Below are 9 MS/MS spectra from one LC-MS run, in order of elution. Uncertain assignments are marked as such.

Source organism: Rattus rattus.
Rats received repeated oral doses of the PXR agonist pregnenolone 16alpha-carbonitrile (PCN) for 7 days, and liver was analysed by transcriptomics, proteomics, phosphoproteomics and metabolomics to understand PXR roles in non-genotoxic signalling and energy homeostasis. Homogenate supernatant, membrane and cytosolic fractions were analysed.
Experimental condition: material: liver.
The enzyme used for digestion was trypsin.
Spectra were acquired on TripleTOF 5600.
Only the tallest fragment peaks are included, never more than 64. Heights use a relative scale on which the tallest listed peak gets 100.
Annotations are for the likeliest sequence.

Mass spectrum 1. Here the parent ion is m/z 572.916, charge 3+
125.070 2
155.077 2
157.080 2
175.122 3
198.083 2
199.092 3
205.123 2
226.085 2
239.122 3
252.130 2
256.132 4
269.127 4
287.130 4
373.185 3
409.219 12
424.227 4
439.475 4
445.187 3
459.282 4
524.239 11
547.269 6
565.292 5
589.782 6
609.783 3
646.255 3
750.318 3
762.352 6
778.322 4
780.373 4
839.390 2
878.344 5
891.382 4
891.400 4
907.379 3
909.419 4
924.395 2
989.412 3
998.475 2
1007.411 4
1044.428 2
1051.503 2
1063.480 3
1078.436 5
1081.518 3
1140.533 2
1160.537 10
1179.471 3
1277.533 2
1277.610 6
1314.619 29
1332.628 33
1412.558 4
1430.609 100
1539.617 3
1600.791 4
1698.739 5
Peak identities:
mz,ion
175.122,y1
205.123,y3 2+
878.344,y7
1007.411,y8
1078.436,y9
1179.471,y10
1430.609,y13
287.130,b3
839.390,b9
565.292,y5-H3PO4
780.373,y7-H3PO4
909.419,y8-H3PO4
1081.518,y10-H3PO4
589.782,y11-H3PO4 2+
1332.628,y13-H3PO4
269.127,b3-H2O
256.132,internal GPT
Assignment: ASQPGPTAESQSS[+79.9663]PHR [80%]; alternatively ASQPGPTAESQS[+79.9663]SPHR [15%]
Source protein: Erythrocyte membrane protein band 4.1-like 2 (Epb41l2, A0A0G2K162)
Precursor neutral mass: 1715.726 Da

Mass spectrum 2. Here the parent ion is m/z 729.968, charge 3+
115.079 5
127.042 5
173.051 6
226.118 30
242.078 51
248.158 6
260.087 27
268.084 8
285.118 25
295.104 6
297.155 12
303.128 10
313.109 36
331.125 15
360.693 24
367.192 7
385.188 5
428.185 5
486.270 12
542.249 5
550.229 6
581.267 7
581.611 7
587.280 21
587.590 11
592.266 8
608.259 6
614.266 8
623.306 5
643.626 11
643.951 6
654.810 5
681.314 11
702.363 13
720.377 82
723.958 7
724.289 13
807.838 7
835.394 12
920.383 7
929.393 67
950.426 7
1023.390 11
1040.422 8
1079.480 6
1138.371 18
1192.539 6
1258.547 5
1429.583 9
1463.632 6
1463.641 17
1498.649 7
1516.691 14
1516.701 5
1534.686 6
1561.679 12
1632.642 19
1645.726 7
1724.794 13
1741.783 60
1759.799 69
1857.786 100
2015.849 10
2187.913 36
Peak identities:
mz,ion
248.158,y2
486.270,y4
720.377,y6
360.693,y6 2+
835.394,y7
950.426,y8
1079.480,y9
1192.539,y10
1632.642,y14
1857.786,y16
929.393,y16 2+
2015.849,y18
260.087,b3
331.125,b4
428.185,b5
702.363,y6-H2O
1463.641,y13-H3PO4
1534.686,y14-H3PO4
807.838,y14-H2O 2+
1759.799,y16-H3PO4
920.383,y16-H2O 2+
242.078,b3-H2O
313.109,b4-H2O
303.128,a4
723.958,parent-H2O 3+
724.289,parent-NH3 3+
226.118,internal PQ
297.155,internal APQ
Assignment: GDSAPQASS[+79.9663]DLEDDPHTHTK [55%]; alternatively GDSAPQAS[+79.9663]SDLEDDPHTHTK [45%]
Source protein: 2-oxo-4-hydroxy-4-carboxy-5-ureidoimidazoline decarboxylase (Urad, M0RCU5)
Precursor neutral mass: 2186.882 Da

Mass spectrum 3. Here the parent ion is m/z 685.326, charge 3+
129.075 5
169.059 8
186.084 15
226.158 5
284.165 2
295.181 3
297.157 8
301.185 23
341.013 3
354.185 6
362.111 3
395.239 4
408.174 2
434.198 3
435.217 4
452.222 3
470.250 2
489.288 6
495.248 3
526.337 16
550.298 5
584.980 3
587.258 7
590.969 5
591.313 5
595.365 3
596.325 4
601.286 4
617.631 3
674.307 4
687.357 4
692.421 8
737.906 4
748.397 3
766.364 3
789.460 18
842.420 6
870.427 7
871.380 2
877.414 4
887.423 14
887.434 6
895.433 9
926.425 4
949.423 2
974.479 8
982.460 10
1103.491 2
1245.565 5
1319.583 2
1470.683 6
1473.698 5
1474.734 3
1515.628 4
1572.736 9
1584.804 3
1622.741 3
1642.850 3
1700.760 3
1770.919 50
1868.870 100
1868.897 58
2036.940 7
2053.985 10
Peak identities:
mz,ion
301.185,y3
526.337,y5
887.434,y8
974.479,y9
1319.583,y12
1572.736,y15
1700.760,y16
1868.870,y18
186.084,b2
284.165,y3-NH3
595.365,y6-H3PO4
692.421,y7-H3PO4
789.460,y8-H3PO4
870.427,y8-NH3
395.239,y8-H3PO4 2+
435.217,y8-H2O 2+
1474.734,y15-H3PO4
877.414,y17-H2O 2+
1770.919,y18-H3PO4
926.425,y18-NH3 2+
169.059,b2-NH3
362.111,internal PPS[+79.9663]
550.298,internal PAQGPV
587.258,internal PPS[+79.9663]PK
Assignment: GQPAQGPVSEESPPS[+79.9663]PKPGK [99%]
Molecular formula: C85H137N24O33P
Bonds covered: 8 of 19
Precursor neutral mass: 2052.956 Da

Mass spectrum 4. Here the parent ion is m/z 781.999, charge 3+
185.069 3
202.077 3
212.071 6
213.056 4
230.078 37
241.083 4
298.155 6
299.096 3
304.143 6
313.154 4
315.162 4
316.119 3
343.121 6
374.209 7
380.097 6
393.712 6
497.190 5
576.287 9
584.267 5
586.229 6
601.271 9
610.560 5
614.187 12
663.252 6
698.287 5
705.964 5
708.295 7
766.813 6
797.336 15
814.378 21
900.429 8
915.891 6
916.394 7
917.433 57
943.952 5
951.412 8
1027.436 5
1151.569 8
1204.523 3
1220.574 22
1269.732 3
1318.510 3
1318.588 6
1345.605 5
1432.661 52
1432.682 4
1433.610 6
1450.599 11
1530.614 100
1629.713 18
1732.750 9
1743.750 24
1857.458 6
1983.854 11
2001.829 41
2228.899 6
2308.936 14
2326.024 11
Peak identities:
mz,ion
374.209,y4
917.433,y9
576.287,y11 2+
1530.614,y14
1629.713,y15
1743.750,y16
915.891,y17 2+
2001.829,y19
230.078,b2
814.378,b8
1220.574,y12-H3PO4
708.295,y13-H2O 2+
1432.661,y14-H3PO4
1983.854,y19-H2O
497.190,b5-NH3
698.287,b7-NH3
797.336,b8-NH3
315.162,a3
916.394,y17 2+ isotope
Assignment: DNLGNSNVPDS[+79.9663]PHPTESEAAGR [90%]
Molecular formula: C91H143N30O41P
Bonds covered: 9 of 21
Source protein: Melanoma inhibitory activity protein 2 (Mia2, A0A8I5ZSK4)
Precursor neutral mass: 2342.975 Da

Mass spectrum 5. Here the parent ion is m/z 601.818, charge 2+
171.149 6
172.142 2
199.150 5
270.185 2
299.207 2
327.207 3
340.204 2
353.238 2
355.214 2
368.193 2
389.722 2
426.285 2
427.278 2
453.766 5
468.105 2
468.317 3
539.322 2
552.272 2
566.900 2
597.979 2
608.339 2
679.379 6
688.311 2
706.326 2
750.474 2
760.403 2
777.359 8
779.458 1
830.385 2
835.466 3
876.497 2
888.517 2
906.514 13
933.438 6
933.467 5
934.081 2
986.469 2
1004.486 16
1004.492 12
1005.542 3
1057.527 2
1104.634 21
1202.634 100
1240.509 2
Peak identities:
mz,ion
355.214,y3
539.322,y5
706.326,y6
777.359,y7
933.467,y9
1004.492,y10
270.185,b3
327.207,b4
608.339,y6-H3PO4
688.311,y6-H2O
679.379,y7-H3PO4
340.204,y7-H3PO4 2+
835.466,y9-H3PO4
906.514,y10-H3PO4
986.469,y10-H2O
453.766,y10-H3PO4 2+
171.149,a2
299.207,a4
1202.634,parent
Assignment: VVAGVAS[+79.9663]ALAHK [99%]
Molecular formula: C50H88N15O17P
Bonds covered: 7 of 11
Precursor neutral mass: 1201.621 Da

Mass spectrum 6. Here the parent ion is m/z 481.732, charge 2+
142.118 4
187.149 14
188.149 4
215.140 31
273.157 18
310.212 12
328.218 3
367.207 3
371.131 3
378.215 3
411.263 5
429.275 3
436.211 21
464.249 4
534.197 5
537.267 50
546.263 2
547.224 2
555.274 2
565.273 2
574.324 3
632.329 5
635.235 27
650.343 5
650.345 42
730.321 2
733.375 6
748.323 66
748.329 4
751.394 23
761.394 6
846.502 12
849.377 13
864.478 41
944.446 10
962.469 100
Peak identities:
mz,ion
371.131,y3
534.197,y4
635.235,y5
748.329,y6
849.377,y7
215.140,b2
328.218,b3
429.275,b4
273.157,y3-H3PO4
436.211,y4-H3PO4
537.267,y5-H3PO4
650.345,y6-H3PO4
730.321,y6-H2O
751.394,y7-H3PO4
310.212,b3-H2O
411.263,b4-H2O
574.324,b5-H2O
Assignment: LTITYGS[+79.9663]K [99%]
Molecular formula: C40H68N9O16P
Bonds covered: 5 of 7
Source protein: Fatty acid-binding protein, liver (Fabp1, P02692)
Precursor neutral mass: 961.449 Da

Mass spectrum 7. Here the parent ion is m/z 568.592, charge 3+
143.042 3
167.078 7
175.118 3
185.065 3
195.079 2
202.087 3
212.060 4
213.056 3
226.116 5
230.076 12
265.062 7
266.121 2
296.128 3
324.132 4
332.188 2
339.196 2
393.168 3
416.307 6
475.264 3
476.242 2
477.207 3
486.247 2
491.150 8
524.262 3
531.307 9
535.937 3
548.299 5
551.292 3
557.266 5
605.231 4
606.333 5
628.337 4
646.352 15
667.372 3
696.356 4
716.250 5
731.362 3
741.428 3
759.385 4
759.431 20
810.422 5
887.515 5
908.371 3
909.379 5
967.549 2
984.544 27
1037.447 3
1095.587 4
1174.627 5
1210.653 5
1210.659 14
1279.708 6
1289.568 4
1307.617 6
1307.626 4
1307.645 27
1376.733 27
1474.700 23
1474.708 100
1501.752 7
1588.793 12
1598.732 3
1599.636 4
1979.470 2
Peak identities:
mz,ion
175.118,y1
646.352,y5
759.431,y6
984.544,y8
1210.653,y10
1474.700,y12
230.076,b2
628.337,y5-H2O
741.428,y6-H2O
1095.587,y9-H2O
548.299,y9-H2O 2+
1376.733,y12-H3PO4
535.937,parent-H3PO4 3+
491.150,internal PS[+79.9663]PE
Assignment: DNPS[+79.9663]PEPQLDDIKR [90%]
Molecular formula: C68H111N20O29P
Bonds covered: 6 of 13
Source protein: ELL associated factor 1 (Predicted) (Eaf1, A6KFY7)
Precursor neutral mass: 1702.754 Da

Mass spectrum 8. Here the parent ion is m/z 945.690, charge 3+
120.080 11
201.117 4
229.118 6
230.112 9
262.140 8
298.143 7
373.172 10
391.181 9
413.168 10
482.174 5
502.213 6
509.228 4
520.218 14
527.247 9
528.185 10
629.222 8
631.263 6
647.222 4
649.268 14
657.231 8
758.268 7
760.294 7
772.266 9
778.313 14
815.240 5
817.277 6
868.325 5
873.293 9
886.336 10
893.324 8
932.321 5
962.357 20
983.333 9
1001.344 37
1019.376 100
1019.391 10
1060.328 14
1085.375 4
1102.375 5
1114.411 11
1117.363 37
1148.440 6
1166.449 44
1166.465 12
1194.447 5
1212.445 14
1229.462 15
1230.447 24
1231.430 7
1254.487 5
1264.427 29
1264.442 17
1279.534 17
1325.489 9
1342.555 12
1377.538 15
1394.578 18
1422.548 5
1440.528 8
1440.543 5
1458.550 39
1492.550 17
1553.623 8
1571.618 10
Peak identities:
mz,ion
262.140,y2
391.181,y3
520.218,y4
649.268,y5
778.313,y6
893.324,y7
1060.328,y8
1117.363,y9
1264.427,y10
1492.550,y12
230.112,b3
527.247,b6
886.336,b9
1230.447,b12
1458.550,b14
1571.618,b15
373.172,y3-H2O
502.213,y4-H2O
631.263,y5-H2O
760.294,y6-H2O
962.357,y8-H3PO4
1019.376,y9-H3PO4
1166.449,y10-H3PO4
1279.534,y11-H3PO4
1394.578,y12-H3PO4
1254.487,y22-H3PO4 2+
509.228,b6-H2O
868.325,b9-H2O
1212.445,b12-H2O
1325.489,b13-H2O
1440.543,b14-H2O
1553.623,b15-H2O
229.118,internal DI
413.168,internal PAED
120.080,immonium F
Assignment: GATPAEDDEDNDIDLFGS[+79.9663]DEEEEDK [99%]
Molecular formula: C111H164N27O58P
Bonds covered: 15 of 24
Precursor neutral mass: 2834.048 Da

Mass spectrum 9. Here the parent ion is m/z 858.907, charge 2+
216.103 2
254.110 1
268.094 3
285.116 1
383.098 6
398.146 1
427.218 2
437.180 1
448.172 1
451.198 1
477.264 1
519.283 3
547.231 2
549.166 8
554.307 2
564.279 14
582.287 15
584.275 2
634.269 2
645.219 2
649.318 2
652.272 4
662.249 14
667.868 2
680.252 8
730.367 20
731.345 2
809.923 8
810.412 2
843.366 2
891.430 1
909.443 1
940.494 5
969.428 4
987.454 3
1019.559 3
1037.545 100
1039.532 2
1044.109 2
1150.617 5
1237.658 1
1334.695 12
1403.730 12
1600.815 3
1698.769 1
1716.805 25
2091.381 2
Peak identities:
mz,ion
730.367,y6
940.494,y8
1037.545,y9
519.283,y9 2+
1150.617,y10
1237.658,y11
1334.695,y12
667.868,y12 2+
383.098,b3
680.252,b6
987.454,b9
1019.559,y9-H2O
1403.730,y13-H3PO4
285.116,b3-H3PO4
549.166,b5-H2O
582.287,b6-H3PO4
662.249,b6-H2O
969.428,b9-H2O
809.923,parent-H3PO4 2+
1716.805,parent
649.318,internal PPLPED
Assignment: SQS[+79.9663]PSLPPLPEDLEK [75%]; alternatively S[+79.9663]QSPSLPPLPEDLEK [20%]
Source protein: Apoptotic chromatin condensation inducer in the nucleus (Acin1, E9PST5)
Precursor neutral mass: 1715.799 Da